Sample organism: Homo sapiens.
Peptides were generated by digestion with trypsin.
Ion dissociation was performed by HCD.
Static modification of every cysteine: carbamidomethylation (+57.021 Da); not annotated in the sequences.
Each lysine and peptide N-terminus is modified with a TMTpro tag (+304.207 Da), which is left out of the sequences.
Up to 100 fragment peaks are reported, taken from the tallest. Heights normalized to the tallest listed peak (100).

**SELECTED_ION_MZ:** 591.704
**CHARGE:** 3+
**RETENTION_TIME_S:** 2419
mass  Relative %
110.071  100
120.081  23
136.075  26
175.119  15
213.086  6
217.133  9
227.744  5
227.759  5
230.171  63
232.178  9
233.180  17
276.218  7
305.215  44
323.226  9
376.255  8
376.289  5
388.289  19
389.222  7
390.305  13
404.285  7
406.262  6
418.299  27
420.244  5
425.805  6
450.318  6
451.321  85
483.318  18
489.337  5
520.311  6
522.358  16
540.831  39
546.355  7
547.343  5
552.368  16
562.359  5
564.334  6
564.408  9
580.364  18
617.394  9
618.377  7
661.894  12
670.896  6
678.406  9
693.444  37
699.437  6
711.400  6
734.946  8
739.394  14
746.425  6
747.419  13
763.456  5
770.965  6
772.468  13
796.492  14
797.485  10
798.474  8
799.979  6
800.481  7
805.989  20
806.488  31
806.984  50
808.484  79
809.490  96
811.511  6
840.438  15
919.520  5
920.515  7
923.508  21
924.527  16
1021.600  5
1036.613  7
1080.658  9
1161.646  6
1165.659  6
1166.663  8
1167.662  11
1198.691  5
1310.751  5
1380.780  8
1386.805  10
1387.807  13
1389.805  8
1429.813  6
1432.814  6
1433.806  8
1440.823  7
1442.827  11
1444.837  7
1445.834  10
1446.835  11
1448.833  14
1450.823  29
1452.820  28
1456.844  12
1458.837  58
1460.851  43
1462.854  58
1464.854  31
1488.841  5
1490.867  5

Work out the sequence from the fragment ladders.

With m/z 591.704 and charge 3+, the precursor has a neutral mass of 1772.090 Da.

We read the y series from the C-terminus, starting from water plus a proton (19.018):
y1 451.321: +432.303 = K(+304.21)
y2 580.364: +129.043 = E
y3 693.444: +113.080 = L/I
y5 923.508: +230.064 = a mass that would fit D + D
Between the last y ion and the whole peptide (MH+): 849.59 = tentatively K(+304.21) + L/I, after taking off the terminal +304.21, order unknown

b ions: N-terminus first, starting mass one proton (1.007):
b1 418.299: +417.292 = L/I with the terminal +304.21
b(n) 1080.658: +662.359 = an open gap
Spacing between the final b ion and MH+ minus water: 674.43 = an open gap

Given the precursor mass, the b ion at 418.299 and the y ion at 923.508 break bonds that are 432.30 apart: K(+304.21)

Result: LK{230.064}LEK, incomplete where a mass is shown. I and L are not distinguished.

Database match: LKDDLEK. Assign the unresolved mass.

230.064: DD, 230.054 by calculation
Total: 1772.087 Da calculated, 1772.090 Da from the precursor.

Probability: 99%
Ions assigned: tag ion = 305.215, a1 = 390.305, b1 = 418.299, b2^2+ = 425.805, y1 = 451.321, b3^2+ = 483.318, b4^2+ = 540.831, y2 = 580.364, b6^2+ = 661.894, y6^2+ = 678.406, y3 = 693.444, y5 = 923.508, b4 = 1080.658